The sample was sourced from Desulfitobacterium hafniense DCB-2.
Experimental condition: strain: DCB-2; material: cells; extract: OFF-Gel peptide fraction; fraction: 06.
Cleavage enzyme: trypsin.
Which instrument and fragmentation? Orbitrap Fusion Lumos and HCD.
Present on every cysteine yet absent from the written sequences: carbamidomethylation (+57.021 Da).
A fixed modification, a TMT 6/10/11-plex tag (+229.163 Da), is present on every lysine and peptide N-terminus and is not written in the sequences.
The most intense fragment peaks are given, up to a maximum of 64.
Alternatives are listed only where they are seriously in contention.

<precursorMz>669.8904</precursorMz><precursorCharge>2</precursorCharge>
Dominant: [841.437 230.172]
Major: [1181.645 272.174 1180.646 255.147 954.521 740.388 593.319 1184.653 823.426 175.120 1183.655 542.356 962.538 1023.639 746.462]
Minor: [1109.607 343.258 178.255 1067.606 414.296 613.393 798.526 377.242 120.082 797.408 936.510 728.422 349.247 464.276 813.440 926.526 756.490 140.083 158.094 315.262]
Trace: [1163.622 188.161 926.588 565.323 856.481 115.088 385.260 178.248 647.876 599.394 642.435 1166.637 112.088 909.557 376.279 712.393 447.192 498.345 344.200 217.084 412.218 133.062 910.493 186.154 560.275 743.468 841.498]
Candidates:
1. FSEFTLIPR (confident, 99%)
Theoretical neutral mass: 1337.7546 Da
Bonds covered: 8 of 8
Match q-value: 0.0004
Taxon: Desulfitobacterium hafniense
Measured neutral mass: 1337.766 Da
Order taken from the database: none
What each peak is: imm. R-NH3 112.09 | imm. F 120.08 | y1-NH3 158.09 | y1 175.12 | int. SE 217.08 | whole tag 230.17 | y2-NH3 255.15 | y2 272.17 | a1 349.25 | b1 377.24 | y3 385.26 | b2 464.28 | y4 498.35 | a3 565.32 | b3 593.32 | y5 599.39 | a4 712.39 | b4 740.39 | y6 746.46 | a5 813.44 | b5-H2O 823.43 | b5 841.44 | a6 926.53 | b6-H2O 936.51 | b6 954.52 | y8 962.54 | b7 1067.61